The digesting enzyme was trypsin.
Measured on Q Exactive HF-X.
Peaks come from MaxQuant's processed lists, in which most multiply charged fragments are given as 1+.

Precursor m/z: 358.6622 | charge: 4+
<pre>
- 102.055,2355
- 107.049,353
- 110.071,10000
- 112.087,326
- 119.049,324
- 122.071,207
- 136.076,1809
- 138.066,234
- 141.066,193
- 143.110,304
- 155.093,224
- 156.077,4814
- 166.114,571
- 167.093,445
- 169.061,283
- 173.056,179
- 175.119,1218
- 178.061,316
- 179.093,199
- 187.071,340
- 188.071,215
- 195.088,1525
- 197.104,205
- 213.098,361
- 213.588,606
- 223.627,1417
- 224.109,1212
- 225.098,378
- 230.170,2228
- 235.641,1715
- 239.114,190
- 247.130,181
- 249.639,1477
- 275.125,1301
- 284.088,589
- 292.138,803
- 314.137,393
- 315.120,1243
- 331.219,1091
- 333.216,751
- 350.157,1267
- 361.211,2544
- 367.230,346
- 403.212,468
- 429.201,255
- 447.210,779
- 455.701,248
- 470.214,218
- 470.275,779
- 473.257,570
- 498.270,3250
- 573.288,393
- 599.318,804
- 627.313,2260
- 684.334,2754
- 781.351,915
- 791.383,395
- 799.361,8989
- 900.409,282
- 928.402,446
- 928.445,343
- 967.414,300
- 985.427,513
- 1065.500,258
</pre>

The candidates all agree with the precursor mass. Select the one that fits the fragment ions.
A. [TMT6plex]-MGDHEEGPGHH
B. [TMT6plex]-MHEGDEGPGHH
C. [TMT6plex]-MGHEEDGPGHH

B
Per candidate, the matched b and y ions number 8 for A, 12 for B and 8 for C.

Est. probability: 0.99
Fragment matches:
- 102.055: E immonium
- 110.071: H immonium
- 138.066: y1-H2O
- 156.077: y1
- 167.093: int(GH-CO)
- 169.061: int(EG-H2O)
- 173.056: int(GD)
- 187.071: int(EG)
- 195.088: int(GH)
- 224.109: y4 2+
- 230.170: cleaved tag
- 249.639: b2 2+
- 275.125: y2-H2O
- 292.138: int(PGH)
- 333.216: a1
- 350.157: y3
- 361.211: b1
- 429.201: y4-H2O
- 447.210: y4
- 455.701: b6-H2O 2+
- 470.275: a2
- 498.270: b2
- 599.318: a3
- 627.313: b3
- 684.334: b4
- 781.351: b5-H2O
- 799.361: b5
- 900.409: a6
- 928.402: b6
- 967.414: b7-H2O
- 985.427: b7